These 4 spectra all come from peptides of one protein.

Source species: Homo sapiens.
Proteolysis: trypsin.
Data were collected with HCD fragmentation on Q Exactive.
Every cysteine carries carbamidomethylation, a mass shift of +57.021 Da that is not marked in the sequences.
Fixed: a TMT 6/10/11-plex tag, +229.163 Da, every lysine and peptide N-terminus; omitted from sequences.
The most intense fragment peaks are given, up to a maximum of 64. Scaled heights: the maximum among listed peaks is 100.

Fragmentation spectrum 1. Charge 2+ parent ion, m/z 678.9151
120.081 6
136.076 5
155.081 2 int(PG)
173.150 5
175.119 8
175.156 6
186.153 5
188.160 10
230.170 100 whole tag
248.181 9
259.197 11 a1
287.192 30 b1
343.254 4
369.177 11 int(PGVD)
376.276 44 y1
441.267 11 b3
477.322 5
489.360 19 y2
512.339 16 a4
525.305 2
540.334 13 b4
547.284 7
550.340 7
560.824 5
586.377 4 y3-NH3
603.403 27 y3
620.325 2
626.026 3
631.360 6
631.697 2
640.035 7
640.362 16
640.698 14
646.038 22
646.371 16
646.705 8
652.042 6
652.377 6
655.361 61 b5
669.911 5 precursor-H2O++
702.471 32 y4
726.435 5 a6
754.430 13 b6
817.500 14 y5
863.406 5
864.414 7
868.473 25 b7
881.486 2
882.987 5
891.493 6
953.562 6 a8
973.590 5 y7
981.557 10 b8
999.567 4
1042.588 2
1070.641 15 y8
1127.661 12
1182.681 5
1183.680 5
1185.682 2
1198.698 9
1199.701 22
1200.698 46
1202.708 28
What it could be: {"GPGVDVNLK": 0.99}

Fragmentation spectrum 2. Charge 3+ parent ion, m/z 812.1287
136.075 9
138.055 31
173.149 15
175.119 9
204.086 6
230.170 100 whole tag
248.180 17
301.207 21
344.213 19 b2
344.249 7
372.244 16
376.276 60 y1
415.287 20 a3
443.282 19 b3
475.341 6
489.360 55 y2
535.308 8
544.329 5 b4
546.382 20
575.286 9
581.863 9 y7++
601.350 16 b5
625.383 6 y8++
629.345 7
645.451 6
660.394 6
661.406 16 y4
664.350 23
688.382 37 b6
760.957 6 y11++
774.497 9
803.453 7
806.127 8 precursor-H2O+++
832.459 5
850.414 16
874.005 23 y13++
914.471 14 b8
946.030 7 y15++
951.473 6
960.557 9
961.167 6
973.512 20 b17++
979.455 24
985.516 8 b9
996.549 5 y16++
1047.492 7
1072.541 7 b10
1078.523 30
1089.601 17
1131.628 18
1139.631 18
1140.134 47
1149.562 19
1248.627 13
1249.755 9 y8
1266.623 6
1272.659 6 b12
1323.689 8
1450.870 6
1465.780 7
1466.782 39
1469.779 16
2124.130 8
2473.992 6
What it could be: {"GGVTGSPEASISGSKGDLK": 0.99}

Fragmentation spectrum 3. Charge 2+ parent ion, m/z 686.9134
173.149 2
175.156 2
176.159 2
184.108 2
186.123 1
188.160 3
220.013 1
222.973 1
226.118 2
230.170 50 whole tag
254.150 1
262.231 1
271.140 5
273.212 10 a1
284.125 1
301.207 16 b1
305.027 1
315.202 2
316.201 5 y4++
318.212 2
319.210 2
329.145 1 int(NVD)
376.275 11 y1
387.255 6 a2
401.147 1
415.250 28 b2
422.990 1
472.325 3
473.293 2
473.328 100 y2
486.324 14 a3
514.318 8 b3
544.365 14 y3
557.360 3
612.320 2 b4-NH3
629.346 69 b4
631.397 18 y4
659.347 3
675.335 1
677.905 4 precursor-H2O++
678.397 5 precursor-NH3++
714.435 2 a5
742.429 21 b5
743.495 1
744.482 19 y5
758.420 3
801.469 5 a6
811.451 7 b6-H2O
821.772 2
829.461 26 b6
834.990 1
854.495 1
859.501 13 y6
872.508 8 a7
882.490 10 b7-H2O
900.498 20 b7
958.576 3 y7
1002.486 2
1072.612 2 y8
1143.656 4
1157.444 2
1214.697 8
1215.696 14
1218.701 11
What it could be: {"ANVDISAPK": 0.99}

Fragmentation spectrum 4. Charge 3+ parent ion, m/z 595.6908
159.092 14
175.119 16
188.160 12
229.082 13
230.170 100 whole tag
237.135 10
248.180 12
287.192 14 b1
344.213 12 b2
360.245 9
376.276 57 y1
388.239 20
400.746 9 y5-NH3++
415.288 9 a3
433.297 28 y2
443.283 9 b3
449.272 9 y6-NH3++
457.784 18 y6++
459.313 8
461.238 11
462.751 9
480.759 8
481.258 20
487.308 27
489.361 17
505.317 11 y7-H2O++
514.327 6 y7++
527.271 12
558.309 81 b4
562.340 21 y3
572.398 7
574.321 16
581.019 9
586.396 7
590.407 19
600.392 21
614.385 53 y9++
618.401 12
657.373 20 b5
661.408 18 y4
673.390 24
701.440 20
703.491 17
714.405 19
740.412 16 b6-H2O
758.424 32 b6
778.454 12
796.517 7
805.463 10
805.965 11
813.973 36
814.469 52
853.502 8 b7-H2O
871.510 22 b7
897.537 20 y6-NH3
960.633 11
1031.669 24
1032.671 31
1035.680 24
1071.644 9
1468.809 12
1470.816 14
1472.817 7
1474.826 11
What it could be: {"GGVDVTLPRVEGK": 0.99}

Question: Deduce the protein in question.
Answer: Neuroblast differentiation-associated protein AHNAK (AHNAK, Q09666).